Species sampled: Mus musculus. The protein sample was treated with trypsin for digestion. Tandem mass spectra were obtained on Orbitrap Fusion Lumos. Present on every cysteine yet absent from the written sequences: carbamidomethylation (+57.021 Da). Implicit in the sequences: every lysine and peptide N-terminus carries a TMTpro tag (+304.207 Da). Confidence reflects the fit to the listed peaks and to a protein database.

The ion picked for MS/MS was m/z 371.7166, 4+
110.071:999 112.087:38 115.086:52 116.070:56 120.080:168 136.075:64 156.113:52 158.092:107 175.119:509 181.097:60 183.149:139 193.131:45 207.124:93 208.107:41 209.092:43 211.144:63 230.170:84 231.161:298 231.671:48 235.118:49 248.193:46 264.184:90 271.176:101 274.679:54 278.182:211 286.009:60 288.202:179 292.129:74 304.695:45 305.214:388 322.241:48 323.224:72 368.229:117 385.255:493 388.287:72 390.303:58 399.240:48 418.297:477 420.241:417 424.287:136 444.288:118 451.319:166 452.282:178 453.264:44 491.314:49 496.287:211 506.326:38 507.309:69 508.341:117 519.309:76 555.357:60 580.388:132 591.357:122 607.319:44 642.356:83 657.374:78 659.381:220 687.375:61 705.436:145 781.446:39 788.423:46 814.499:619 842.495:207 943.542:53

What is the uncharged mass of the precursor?
1482.837 Da, from (m/z − 1.00728) × 4.

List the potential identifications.
RFPHEQPLR (0.99)

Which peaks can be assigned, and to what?
175.119: y1
288.202: y2
385.255: y3
193.131: y3 2+
642.356: y5
231.161: b1 2+
304.695: b2 2+
705.436: b3
842.495: b4
158.092: y1-NH3
271.176: y2-NH3
368.229: y3-NH3
496.287: y4-NH3
591.357: b2-NH3
580.388: a2
814.499: a4
183.149: int(PL-CO)
207.124: int(PH-CO)
211.144: int(PL)
235.118: int(PH)
110.071: Imm-H
112.087: Imm-R-NH3
120.080: Imm-F
305.214: whole tag

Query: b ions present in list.
b1, b2, b3 and b4.

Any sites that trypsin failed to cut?
The peptide has 1, after R1.

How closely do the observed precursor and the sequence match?
theoretical_mz=371.7168; error=-0.5 ppm.

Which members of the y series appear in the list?
y1, y2, y3 and y5.